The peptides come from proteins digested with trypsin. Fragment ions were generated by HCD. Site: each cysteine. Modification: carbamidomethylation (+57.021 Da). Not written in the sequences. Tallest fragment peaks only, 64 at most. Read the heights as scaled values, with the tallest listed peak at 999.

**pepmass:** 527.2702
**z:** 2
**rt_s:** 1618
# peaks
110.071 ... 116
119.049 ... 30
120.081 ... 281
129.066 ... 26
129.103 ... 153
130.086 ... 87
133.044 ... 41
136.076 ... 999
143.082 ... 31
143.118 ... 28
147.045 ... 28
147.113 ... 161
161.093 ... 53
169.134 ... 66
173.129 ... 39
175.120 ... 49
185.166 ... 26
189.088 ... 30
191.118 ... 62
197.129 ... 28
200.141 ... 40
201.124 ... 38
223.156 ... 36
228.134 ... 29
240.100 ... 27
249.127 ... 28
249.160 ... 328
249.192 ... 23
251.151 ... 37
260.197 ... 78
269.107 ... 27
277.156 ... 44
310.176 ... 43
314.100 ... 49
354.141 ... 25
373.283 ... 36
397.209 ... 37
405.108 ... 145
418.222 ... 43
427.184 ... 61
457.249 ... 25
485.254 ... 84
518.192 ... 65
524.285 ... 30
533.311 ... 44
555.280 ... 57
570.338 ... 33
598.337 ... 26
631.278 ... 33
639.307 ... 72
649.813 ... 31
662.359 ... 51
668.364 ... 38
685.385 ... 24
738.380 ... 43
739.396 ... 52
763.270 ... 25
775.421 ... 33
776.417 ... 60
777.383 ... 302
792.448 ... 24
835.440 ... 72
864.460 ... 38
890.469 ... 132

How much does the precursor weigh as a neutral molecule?
Neutral mass = 2 × (m/z − 1.00728) = 1052.526 Da.

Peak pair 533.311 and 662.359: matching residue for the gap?
The gap amounts to 129.048; the matching residue is glutamate (E) at residue mass 129.043.

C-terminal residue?
Residue: lysine (K).

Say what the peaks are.
147.113: y1 +K; 260.197: y2 +L; 373.283: y3 +I; 533.311: y4 +C; 662.359: y5 +E; 777.383: y6 +D; 890.469: y7 +L; 277.156: b2 +YL; 129.103: y1-H2O; 130.086: y1-NH3; 249.160: a2; 405.108: int(DEC); 518.192: int(LDEC); 133.044: immonium C(cam); 136.076: immonium Y

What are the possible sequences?
YLDECILK
Assignment confidence: high
Alternatives: none

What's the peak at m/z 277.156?
The peak at m/z 277.156 is b2: the first 2 residues (YL), charge 1+.

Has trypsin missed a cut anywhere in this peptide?
Zero missed sites.

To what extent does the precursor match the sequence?
By calculation the m/z is 527.2679, which means an error of +4.4 ppm.